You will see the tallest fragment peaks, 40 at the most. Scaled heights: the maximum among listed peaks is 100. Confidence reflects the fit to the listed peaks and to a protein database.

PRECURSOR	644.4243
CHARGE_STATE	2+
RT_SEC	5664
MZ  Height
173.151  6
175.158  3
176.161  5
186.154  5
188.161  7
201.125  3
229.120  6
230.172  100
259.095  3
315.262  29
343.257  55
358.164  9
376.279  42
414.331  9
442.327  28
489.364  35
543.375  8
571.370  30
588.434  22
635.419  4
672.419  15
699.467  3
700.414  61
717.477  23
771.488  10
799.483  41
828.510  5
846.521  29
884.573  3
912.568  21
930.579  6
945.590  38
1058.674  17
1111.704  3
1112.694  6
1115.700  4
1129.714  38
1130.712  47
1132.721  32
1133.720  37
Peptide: [TMT6plex]-LVEEVLK[TMT6plex] - 99%
Chemical formula: C54[13C]8H108N10[15N]2O16
Monoisotopic mass: 1286.8215 Da
Bond coverage: 6 of 6
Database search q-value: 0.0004
Protein match: ATP-dependent DNA helicase (Dhaf_1514, B8FP41)
Location: 480-486
Taxon: Desulfitobacterium hafniense
Order not shown by the fragments: none
Assigned peaks: 376.279 (y1) | 489.364 (y2) | 588.434 (y3) | 717.477 (y4) | 846.521 (y5) | 945.590 (y6) | 343.257 (b1) | 442.327 (b2) | 571.370 (b3) | 700.414 (b4) | 799.483 (b5) | 912.568 (b6) | 699.467 (y4-H2O) | 828.510 (y5-H2O) | 315.262 (a1) | 414.331 (a2) | 543.375 (a3) | 672.419 (a4) | 771.488 (a5) | 884.573 (a6) | 635.419 (precursor-H2O++) | 201.125 (int(VE-CO)) | 229.120 (int(VE)) | 259.095 (int(EE)) | 358.164 (int(VEE)) | 230.172 (tag ion)

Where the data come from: The analysed material came from Desulfitobacterium hafniense DCB-2. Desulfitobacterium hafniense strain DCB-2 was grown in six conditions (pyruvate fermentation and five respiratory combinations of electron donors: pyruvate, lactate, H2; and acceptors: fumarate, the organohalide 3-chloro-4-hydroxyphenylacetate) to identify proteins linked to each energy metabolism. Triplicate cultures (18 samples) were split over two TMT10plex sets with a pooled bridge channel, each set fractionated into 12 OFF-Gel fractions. Conditions of this sample: strain: DCB-2; material: cells; extract: OFF-Gel peptide fraction; fraction: 02. Enzyme used for proteolysis: trypsin. Fragmentation was carried out by HCD, with Orbitrap Fusion Lumos as the instrument.